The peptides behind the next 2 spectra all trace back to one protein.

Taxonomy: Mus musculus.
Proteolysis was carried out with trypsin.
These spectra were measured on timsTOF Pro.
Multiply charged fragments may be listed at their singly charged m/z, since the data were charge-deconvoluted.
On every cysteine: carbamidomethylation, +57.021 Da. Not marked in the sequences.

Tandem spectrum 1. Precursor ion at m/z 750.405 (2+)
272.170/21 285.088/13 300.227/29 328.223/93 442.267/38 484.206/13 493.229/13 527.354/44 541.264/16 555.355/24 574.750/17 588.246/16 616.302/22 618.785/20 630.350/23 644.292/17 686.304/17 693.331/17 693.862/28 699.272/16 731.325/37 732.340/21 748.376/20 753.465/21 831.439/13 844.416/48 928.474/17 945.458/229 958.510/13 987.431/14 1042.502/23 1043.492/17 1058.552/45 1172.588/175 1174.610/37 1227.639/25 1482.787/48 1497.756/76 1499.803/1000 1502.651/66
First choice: LK[hydroxyisobutyryl]NITLDDASAPR
Match confidence: highly likely
Fragment annotation:
y2: 272.170
a2: 300.227
b2: 328.223
b3: 442.267
a4: 527.354
b4: 555.355
y6: 616.302
y12(2+): 693.862
y7: 731.325
y8: 844.416
y9: 945.458
y10: 1058.552
y11: 1172.588
prec: 1499.803

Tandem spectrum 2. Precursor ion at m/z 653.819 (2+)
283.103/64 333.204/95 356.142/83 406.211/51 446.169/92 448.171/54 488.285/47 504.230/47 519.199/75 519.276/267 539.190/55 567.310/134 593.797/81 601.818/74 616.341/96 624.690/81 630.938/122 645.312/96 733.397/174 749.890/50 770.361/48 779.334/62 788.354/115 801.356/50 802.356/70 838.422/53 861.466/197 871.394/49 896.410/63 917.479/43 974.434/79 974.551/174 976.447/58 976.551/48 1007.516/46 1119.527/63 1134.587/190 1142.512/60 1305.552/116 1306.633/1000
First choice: GDCLQK[hydroxyisobutyryl]GESVK
Match confidence: highly likely
Fragment annotation:
b4: 446.169
y5: 519.276
prec-NH3(2+): 645.312
y6: 733.397
b6-H2O: 770.361
b6: 788.354
y7: 861.466
b8: 974.434
y8: 974.551
y9: 1134.587
b10-H2O: 1142.512
prec: 1306.633

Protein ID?
Cold shock domain-containing protein E1 (Csde1, Q91W50).

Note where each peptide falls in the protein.
GDCLQKGESVK (643-653), LKNITLDDASAPR (757-769).

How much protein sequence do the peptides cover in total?
In residues: 24 of 798, or 3%.